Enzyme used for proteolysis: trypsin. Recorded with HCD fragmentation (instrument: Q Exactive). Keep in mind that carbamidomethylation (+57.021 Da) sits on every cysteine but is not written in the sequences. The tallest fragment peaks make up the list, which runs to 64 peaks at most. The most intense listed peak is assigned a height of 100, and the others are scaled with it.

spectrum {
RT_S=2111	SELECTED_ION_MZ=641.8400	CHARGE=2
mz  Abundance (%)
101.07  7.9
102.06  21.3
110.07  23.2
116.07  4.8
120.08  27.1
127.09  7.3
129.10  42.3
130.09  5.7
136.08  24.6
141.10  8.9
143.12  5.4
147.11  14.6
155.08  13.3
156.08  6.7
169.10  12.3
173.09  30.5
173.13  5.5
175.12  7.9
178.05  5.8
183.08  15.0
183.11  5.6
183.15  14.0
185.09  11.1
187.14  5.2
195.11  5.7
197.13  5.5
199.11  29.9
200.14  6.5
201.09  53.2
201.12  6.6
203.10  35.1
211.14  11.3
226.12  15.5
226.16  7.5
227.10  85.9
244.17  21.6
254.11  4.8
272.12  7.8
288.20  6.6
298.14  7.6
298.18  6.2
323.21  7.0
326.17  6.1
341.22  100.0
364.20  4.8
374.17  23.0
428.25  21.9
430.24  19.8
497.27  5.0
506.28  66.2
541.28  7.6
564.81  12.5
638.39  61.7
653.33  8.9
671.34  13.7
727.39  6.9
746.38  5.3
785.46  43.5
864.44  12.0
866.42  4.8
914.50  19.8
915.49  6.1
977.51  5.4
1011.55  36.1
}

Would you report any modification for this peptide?
None to report.

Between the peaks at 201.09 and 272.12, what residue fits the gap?
Taking the difference yields 71.03, in agreement with alanine (A), residue mass 71.04.

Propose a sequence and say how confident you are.
EAAPEFPLSPPK
Certainty: very high, 99%

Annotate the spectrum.
- 147.11: y1
- 244.17: y2
- 341.22: y3
- 428.25: y4
- 638.39: y6
- 785.46: y7
- 914.50: y8
- 1011.55: y9
- 506.28: y9²⁺
- 201.09: b2
- 272.12: b3
- 129.10: y1-H2O
- 130.09: y1-NH3
- 226.16: y2-H2O
- 323.21: y3-H2O
- 497.27: y9-H2O²⁺
- 183.08: b2-H2O
- 254.11: b3-H2O
- 102.06: a1
- 173.09: a2
- 141.10: internal AP-CO
- 169.10: internal AP
- 173.13: internal LS-CO
- 183.11: internal LS-H2O
- 183.15: internal PL-CO
- 185.09: internal SP
- 195.11: internal PP
- 199.11: internal PE-CO
- 201.12: internal LS
- 211.14: internal PL
- 227.10: internal PE
- 298.14: internal APE
- 298.18: internal PLS
- 374.17: internal PEF
- 671.34: internal PEFPLS
- 120.08: imm(F)

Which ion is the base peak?
The annotation at m/z 341.22 is y3, which stands for the last 3 residues (PPK), charge 1+.

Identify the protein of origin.
Stathmin (STMN1, P31395, Gallus gallus), residues 30 to 41; number of other genes with the same peptide: 1.

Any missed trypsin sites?
None present.

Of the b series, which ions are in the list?
b2 and b3.